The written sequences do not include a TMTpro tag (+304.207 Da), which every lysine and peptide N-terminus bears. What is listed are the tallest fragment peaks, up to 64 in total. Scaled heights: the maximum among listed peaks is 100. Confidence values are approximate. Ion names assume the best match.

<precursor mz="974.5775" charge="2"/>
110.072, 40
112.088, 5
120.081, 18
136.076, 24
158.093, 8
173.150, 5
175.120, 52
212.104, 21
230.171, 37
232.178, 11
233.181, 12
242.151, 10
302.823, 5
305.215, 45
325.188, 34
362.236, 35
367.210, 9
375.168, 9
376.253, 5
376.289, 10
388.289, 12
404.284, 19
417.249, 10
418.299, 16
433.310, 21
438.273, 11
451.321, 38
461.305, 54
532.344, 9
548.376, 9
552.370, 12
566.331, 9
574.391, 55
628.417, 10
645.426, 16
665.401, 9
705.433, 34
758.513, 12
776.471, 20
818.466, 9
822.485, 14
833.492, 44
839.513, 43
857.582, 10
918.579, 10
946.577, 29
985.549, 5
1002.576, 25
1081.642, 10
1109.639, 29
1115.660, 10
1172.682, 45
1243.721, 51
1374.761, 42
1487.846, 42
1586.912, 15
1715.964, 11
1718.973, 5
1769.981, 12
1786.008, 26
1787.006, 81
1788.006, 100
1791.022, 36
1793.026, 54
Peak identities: 112.088 Imm-R-17 | 136.076 Imm-Y | 158.093 y1-17 | 175.120 y1 | 212.104 int. PN | 242.151 int. IQ | 305.215 whole tag | 325.188 int. PNL | 362.236 b1 | 375.168 int. YPN | 433.310 a2 | 438.273 int. PNLI | 461.305 b2 | 566.331 int. PNLIQ | 574.391 b3 | 628.417 y5 | 665.401 int. PNLIQV | 705.433 b4 | 776.471 b5 | 822.485 y7-17 | 833.492 b6 | 839.513 y7 | 918.579 a7 | 946.577 b7 | 985.549 y8-17 | 1002.576 y8 | 1081.642 a8 | 1109.639 b8 | 1115.660 y9 | 1172.682 y10 | 1243.721 y11 | 1374.761 y12 | 1487.846 y13 | 1586.912 y14
Assignment: GVLMAGLYPNLIQVR
Confidence in the match: near certain
Mods: only the fixed ones
Theoretical neutral mass: 1947.1300 Da
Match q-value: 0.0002
Neutral mass: 1947.140 Da

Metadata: The sample originates from Mus musculus. Experimental condition: run type: fraction series; material: liver; fraction: 22. Proteins were cut into peptides with trypsin. Note that the data were acquired on Orbitrap Exploris 480 with HCD fragmentation.